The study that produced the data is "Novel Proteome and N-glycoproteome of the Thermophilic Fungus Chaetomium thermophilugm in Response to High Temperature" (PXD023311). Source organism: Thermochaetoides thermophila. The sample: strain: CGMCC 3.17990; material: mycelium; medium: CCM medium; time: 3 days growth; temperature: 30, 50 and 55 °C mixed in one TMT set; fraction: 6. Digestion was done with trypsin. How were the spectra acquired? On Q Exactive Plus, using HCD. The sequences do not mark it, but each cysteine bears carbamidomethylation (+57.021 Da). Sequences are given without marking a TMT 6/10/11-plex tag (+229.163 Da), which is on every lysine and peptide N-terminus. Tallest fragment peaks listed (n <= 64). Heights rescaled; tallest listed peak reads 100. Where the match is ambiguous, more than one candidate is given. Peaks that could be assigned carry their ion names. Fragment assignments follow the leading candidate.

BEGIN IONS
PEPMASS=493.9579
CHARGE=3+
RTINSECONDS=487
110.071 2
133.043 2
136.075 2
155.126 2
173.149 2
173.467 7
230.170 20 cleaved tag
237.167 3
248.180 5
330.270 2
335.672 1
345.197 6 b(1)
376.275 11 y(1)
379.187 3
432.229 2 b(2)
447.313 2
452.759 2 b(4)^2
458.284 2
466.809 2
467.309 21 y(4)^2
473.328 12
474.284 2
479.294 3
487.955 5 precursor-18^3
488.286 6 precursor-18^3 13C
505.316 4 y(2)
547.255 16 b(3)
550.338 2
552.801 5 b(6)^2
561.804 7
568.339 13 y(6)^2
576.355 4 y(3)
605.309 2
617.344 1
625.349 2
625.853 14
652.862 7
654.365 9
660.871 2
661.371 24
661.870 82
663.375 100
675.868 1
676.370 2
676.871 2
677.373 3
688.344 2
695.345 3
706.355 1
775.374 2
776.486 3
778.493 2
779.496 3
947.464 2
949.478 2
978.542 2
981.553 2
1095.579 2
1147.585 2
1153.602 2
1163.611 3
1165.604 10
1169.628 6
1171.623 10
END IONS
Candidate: DSDKAEK (prob. 99%)
Formula: C55[13C]12H113N12[15N]3O21 | Monoisotopic mass: 1478.8549 Da | Precursor error: -2.0 ppm | Backbone bonds with an ion: 6 of 6 | From protein: 60S ribosomal protein L38-like protein (CTHT_0065470, G0SG89) | Neutral mass: 1478.852 Da | Order not fixed by the main ion series: none